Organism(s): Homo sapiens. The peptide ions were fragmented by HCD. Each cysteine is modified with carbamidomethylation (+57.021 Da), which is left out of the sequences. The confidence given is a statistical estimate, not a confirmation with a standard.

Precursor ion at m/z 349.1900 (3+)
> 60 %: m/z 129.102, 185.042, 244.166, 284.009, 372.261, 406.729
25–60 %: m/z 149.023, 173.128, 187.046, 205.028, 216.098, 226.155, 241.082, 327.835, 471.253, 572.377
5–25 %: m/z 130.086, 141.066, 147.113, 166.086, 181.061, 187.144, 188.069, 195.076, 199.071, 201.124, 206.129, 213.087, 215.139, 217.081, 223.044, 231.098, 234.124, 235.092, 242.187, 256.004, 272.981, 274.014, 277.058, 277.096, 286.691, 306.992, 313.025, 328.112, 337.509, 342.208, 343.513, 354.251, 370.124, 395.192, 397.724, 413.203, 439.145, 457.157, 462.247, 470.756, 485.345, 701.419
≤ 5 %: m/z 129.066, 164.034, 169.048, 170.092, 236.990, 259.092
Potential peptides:
- SQEESIKPK - 99%
PTMs: none | Formula: C44H76N12O17 | Monoisotopic mass: 1044.5451 Da | Precursor error: +2.9 ppm | Backbone bonds with an ion: 7 of 8 | Protein's organism: Homo sapiens | Residues whose order the peaks leave open: S1-Q2
Ions assigned:
y1-H2O: 129.10
y1-NH3: 130.09
y1: 147.11
b2-NH3: 199.07
b2: 216.10
y2-H2O: 226.16
y2: 244.17
y5^2+: 286.69
b3-NH3: 328.11
y6-H2O^2+: 342.21
precursor-NH3^3+: 343.51
y3-H2O: 354.25
y3: 372.26
y7-H2O^2+: 406.73
b4-NH3: 457.16
y8-H2O^2+: 470.76
y8-NH3^2+: 471.25
y4: 485.35
y5: 572.38
y6: 701.42